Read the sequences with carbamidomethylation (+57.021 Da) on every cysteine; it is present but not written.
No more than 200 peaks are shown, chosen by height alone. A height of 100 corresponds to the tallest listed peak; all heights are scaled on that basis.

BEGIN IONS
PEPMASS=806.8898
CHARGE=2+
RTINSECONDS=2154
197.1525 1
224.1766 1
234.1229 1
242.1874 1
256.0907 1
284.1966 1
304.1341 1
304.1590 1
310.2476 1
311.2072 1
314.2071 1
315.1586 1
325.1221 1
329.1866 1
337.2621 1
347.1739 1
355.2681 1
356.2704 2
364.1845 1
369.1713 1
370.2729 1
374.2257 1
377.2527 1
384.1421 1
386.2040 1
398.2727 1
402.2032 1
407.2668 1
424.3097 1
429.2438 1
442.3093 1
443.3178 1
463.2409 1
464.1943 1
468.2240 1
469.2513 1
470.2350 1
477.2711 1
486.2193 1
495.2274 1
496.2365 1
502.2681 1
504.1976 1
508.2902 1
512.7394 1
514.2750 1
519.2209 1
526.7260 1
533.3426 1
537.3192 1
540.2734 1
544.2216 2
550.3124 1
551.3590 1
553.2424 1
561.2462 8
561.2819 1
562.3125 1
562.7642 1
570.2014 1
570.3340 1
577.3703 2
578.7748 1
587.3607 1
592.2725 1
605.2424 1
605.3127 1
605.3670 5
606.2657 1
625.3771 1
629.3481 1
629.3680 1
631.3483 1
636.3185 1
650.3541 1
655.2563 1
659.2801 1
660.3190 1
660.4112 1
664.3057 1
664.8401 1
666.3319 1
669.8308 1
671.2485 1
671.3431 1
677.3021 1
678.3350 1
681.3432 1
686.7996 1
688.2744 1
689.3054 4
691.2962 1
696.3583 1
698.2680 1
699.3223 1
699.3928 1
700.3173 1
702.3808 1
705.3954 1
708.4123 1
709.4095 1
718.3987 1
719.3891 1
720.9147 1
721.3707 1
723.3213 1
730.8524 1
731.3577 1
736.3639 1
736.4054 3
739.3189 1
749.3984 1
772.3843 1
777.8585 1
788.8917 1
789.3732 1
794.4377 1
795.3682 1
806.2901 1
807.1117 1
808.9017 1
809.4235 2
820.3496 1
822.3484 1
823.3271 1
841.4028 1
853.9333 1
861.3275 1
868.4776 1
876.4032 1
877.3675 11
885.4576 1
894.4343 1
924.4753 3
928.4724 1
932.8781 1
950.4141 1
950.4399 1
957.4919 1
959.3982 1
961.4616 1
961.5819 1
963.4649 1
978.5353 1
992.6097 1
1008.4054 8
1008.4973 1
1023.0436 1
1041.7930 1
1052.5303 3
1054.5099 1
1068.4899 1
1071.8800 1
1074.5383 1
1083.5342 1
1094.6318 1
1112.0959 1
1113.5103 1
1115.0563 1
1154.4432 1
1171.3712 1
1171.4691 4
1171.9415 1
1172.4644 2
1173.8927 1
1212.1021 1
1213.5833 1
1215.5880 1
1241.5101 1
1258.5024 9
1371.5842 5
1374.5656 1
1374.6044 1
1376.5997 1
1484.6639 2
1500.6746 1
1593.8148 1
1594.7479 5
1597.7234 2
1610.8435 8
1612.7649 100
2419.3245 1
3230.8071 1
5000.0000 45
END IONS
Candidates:
  KIISYMGMQPCER (prob. 99%)
Calculated mass: 1611.7571 Da | Order not shown by the fragments: E12-R13
Fragment annotation: 224.1766 b2-18, 242.1874 b2, 304.1590 y2, 314.2071 internal-IIS, 337.2621 b3-18, 355.2681 b3, 364.1845 internal-ISY, 442.3093 b4, 464.1943 y3, 477.2711 internal-IISY, 495.2274 internal-ISYM, 544.2216 y4-17, 561.2462 y4, 577.3703 a5, 587.3607 b5-18, 605.3670 b5, 677.3021 y11-18(2+), 689.3054 y5, 708.4123 a6, 718.3987 b6-18, 719.3891 b6-17, 736.4054 b6, 820.3496 y6, 877.3675 y7, 924.4753 b8, 1008.4054 y8, 1052.5303 b9, 1154.4432 y9-17, 1171.4691 y9, 1172.4644 y9 iso1, 1258.5024 y10, 1371.5842 y11, 1484.6639 y12, 1612.7649 precursor

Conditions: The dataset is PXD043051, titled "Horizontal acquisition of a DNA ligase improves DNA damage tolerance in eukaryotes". Species sampled: Adineta vaga. Proteolysis: trypsin. Acquisition instrument: timsTOF Pro.